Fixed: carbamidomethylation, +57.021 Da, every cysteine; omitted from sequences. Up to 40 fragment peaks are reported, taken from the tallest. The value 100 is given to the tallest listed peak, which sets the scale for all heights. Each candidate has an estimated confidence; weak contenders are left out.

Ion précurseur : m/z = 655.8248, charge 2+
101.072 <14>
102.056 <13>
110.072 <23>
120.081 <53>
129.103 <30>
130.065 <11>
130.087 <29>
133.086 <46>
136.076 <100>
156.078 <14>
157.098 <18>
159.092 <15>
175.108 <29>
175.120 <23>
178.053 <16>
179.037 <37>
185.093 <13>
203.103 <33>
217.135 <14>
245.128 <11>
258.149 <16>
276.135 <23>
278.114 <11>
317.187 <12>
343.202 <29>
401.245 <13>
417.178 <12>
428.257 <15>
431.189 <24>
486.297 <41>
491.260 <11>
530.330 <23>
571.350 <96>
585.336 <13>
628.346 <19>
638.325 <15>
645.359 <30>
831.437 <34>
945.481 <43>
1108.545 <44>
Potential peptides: {"TTYNWDLIER": "near certain, 99%"}
Mods: none | Chemical formula: C59H87N15O19 | Monoisotopic mass: 1309.6303 Da | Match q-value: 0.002
Peak annotations: immonium Y at 136.076, y8 at 1108.545, y7 at 945.481, y6 at 831.437, b2 at 203.103, y5 at 645.359, a2 at 175.108, y4 at 530.330, y1 at 175.120, immonium W at 159.092, b2-H2O at 185.093, immonium E at 102.056

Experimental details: Digestion protease: trypsin. The peptide ions were fragmented by HCD; the mass spectrometer was Q Exactive.